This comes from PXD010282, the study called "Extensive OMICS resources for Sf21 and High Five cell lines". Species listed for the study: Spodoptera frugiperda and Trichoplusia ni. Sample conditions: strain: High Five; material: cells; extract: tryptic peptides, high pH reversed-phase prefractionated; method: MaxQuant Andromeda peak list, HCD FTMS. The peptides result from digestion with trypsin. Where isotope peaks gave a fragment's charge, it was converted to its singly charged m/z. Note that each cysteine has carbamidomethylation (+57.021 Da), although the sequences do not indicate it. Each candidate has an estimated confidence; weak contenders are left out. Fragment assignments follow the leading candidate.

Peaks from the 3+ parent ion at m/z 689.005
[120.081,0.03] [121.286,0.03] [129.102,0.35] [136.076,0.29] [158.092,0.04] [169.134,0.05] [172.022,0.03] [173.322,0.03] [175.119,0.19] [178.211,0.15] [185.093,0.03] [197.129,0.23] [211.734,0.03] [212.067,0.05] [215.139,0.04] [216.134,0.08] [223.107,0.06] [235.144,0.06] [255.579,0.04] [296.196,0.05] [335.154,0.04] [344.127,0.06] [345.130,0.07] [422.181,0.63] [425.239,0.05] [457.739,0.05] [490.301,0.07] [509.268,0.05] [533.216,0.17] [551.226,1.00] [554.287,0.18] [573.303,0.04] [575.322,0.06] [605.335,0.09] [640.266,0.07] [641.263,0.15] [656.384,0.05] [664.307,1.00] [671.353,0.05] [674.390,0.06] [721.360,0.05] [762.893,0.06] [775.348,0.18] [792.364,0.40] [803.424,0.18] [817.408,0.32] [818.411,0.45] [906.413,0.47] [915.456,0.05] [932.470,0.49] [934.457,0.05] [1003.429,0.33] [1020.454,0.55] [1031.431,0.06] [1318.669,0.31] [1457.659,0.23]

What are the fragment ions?
imm Y (136.076) | y1-NH3 (158.092) | int PV-CO (169.134) | y1 (175.119) | int PV (197.129) | int SK (216.134) | a2 (223.107) | int PVV (296.196) | y2 (335.154) | y3 (422.181) | int PVVE (425.239) | b8-H2O^2+ (457.739) | y4-H2O (533.216) | y4 (551.226) | b5 (575.322) | b6-H2O (656.384) | y5 (664.307) | b6 (674.390) | y6-NH3 (775.348) | y6 (792.364) | b7 (803.424) | y7 (906.413) | b8-NH3 (915.456) | b8 (932.470) | y8-NH3 (1003.429) | y8 (1020.454)

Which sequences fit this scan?
YSKPVVEELNNQLESCR
Certainty: very strong
Also possible: none

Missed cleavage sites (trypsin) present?
No missed cleavages.

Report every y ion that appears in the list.
y1, y2, y3, y4, y5, y6, y7 and y8.